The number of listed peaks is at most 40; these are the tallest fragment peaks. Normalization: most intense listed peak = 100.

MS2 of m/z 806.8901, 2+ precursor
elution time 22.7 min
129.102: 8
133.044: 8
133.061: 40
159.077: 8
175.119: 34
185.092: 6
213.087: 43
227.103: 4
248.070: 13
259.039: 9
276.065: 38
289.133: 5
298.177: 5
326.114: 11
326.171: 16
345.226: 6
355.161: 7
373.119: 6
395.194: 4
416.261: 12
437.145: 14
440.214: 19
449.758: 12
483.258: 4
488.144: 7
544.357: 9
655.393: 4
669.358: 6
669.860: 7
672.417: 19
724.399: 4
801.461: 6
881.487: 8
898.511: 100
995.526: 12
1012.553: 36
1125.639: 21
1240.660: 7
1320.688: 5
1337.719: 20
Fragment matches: y1 at 175.119, y3 at 345.226, y4 at 416.261, y5 at 544.357, y6 at 672.417, y7 at 801.461, y8 at 898.511, y8++ at 449.758, y9 at 1012.553, y10 at 1125.639, y11 at 1240.660, y12 at 1337.719, y12++ at 669.358, b2 at 276.065, b3 at 373.119, b4 at 488.144, y6-NH3 at 655.393, y8-NH3 at 881.487, y9-NH3 at 995.526, y12-NH3 at 1320.688, a2 at 248.070, internal PD-CO at 185.092, internal PD at 213.087, internal PE at 227.103, internal PDL at 326.171, internal PEQ at 355.161, internal PDLN at 440.214, internal PEQK at 483.258, imm C(cam) at 133.044, y12++ isotope at 669.860
Peptide call: DC(+57.02)PDLNPEQKAAVR
ID confidence: 0.99
Molecular formula: C66H109N21O24S
Explained intensity: 82%
Order not shown by the fragments: D1-C2, A12-V13

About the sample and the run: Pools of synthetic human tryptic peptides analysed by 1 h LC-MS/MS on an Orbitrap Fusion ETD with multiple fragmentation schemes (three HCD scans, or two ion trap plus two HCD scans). Experimental condition: run type: standard. Spectra were acquired by HCD fragmentation. Sample: chemically synthesised peptides.